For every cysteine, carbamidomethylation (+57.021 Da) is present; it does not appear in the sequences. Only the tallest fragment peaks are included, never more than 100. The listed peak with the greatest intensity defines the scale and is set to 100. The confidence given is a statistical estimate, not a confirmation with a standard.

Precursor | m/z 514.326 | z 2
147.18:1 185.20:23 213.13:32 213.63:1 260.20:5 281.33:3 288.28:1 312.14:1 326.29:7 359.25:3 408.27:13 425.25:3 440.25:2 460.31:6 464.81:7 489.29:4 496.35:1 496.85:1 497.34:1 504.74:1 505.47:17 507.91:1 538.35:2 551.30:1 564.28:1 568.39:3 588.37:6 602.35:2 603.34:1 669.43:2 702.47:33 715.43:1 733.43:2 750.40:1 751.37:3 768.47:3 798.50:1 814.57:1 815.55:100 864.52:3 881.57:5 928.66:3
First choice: VLLNQTVLK, probability 0.99
Modifications: none; Bonds covered: 8 of 8; Taxon: Prymnesium parvum; Precursor neutral mass: 1026.637 Da
Matched peaks: 185.20 is a2, 213.13 is b2, 260.20 is y2, 326.29 is b3, 359.25 is y3, 408.27 is y7^2+, 440.25 is b4, 460.31 is y4, 464.81 is y8^2+, 505.47 is p-18^2+, 568.39 is b5, 588.37 is y5, 669.43 is b6, 702.47 is y6, 751.37 is b7-17, 768.47 is b7, 815.55 is y7, 864.52 is b8-17, 881.57 is b8, 928.66 is y8

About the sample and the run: The specimen is from Prymnesium parvum. Recorded for this sample: strain: 12B1; material: lyophilized cell pellet; extract: tryptic peptides (urea/SDS lysate). Peptides were produced with trypsin as the protease. MS instrument: Orbitrap Fusion | fragmentation: CID. Fragments were measured at unit resolution, so match them within 0.5 m/z.